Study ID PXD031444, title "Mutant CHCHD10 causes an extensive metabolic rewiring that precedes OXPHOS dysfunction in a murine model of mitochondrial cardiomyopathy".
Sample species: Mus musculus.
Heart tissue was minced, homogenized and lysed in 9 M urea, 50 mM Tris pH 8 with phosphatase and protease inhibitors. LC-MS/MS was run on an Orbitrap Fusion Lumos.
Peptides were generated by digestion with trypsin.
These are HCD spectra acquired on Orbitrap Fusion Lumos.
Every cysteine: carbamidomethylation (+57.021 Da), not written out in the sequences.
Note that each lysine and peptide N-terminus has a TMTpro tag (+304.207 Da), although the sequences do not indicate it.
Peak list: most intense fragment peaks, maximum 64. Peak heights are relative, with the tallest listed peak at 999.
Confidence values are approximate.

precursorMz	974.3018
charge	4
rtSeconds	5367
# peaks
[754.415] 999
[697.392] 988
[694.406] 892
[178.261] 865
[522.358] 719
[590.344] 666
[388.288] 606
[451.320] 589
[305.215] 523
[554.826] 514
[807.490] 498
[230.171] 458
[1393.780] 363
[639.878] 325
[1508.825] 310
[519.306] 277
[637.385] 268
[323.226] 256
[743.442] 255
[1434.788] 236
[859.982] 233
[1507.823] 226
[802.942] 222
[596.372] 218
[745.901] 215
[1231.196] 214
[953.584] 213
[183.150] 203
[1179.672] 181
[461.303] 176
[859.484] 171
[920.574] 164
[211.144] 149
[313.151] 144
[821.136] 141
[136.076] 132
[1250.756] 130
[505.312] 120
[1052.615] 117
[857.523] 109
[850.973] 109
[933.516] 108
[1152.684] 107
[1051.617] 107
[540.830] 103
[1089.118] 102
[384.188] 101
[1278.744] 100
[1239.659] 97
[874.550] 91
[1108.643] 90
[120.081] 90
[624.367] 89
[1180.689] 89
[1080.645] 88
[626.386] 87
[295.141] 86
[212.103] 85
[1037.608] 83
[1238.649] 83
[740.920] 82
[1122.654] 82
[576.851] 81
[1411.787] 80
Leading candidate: RSLGVGYAAVDNPIFYKPNTAMLLGDAK [0.99]
Precursor mass error: +2.2 ppm | Explained intensity: 76% | Backbone bonds with an ion: 18 of 27 | Protein match: NAD(P) transhydrogenase, mitochondrial (Nnt, Q61941)
Peak identities:
451.320,y1
522.358,y2
637.385,y3
694.406,y4
807.490,y5
920.574,y6
1051.617,y7
1122.654,y8
1434.788,y11
1089.118,y14^2
874.550,b6
1037.608,b7
519.306,b7^2
1108.643,b8
554.826,b8^2
1179.672,b9
590.344,b9^2
1278.744,b10
639.878,b10^2
1393.780,b11
697.392,b11^2
1507.823,b12
754.415,b12^2
802.942,b13^2
859.484,b14^2
857.523,b6-NH3
745.901,b12-NH3^2
850.973,b14-NH3^2
1080.645,a8
1250.756,a10
183.150,internal PI-CO
211.144,internal PI
212.103,internal NP
295.141,internal PNT-H2O
313.151,internal PNT
384.188,internal PNTA
596.372,internal YK
743.442,internal FYK
953.584,internal PIFYK
120.081,immonium F
136.076,immonium Y
305.215,tag ion
859.982,b14^2 M+1
1052.615,y7 M+1
1508.825,b12 M+1